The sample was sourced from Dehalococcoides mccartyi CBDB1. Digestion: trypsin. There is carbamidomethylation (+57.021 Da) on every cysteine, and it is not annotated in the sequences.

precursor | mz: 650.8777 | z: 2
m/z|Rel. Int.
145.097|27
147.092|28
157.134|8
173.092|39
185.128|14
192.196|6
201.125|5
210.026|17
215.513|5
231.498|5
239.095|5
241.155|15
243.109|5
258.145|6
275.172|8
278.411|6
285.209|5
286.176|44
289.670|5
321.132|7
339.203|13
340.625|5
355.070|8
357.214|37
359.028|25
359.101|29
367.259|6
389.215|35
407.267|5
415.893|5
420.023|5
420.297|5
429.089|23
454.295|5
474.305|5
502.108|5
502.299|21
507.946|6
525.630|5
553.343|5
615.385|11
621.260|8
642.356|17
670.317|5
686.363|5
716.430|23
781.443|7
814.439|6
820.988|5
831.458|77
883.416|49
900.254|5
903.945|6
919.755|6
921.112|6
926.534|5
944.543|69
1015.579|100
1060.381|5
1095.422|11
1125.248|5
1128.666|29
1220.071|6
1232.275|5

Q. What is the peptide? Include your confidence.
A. TAIALDTIINQK
Est. probability: 99%
Close rivals: none close

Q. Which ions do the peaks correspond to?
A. y(9) 1015.579; y(7) 831.458; y(8) 944.543; b(3) 286.176; b(2) 173.092; b(4) 357.214; y(3) 389.215; y(10) 1128.666; a(2) 145.097; y(6) 716.430; y(4) 502.299; AI internal 185.128; b(4)-18 339.203; y(5) 615.385; y(2) 275.172; AI-28 internal 157.134; b(8)-18 781.443; y(2)-17 258.145; y(8)-18 926.534; NQ internal 243.109

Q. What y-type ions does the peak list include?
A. y2, y3, y4, y5, y6, y7, y8, y9 and y10.